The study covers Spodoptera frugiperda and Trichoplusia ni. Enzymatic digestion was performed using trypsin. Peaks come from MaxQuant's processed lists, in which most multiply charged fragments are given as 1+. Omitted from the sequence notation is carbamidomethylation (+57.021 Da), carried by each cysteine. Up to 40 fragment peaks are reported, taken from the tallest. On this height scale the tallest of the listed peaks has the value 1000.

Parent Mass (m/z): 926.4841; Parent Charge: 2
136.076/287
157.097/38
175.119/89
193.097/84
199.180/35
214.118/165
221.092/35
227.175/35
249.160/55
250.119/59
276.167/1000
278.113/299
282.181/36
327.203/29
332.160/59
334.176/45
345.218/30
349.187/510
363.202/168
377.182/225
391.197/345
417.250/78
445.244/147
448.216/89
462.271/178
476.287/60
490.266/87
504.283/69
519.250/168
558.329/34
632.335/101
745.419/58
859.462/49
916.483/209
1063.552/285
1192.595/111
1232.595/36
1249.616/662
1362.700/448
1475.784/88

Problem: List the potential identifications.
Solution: VGGYILGEFGNLIAGDTR, probability 0.99

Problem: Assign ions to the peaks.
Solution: 136.08 (imm. Y) | 157.10 (b2) | 175.12 (y1) | 193.10 (int. GY-CO) | 199.18 (int. IL-CO) | 214.12 (b3) | 221.09 (int. GY) | 227.18 (int. IL) | 276.17 (y2) | 278.11 (int. GGY) | 334.18 (int. GYI) | 349.19 (a4) | 377.18 (b4) | 391.20 (y3) | 448.22 (y4) | 462.27 (a5) | 490.27 (b5) | 519.25 (y5) | 632.34 (y6) | 745.42 (y7) | 859.46 (y8) | 916.48 (y9) | 1063.55 (y10) | 1192.60 (y11) | 1232.60 (y12-NH3) | 1249.62 (y12) | 1362.70 (y13) | 1475.78 (y14)

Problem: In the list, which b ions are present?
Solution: b2, b3, b4 and b5.

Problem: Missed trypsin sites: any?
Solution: No missed sites.

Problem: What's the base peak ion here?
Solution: Identity of m/z 276.167: y2 - the last 2 residues (TR), charge 1+.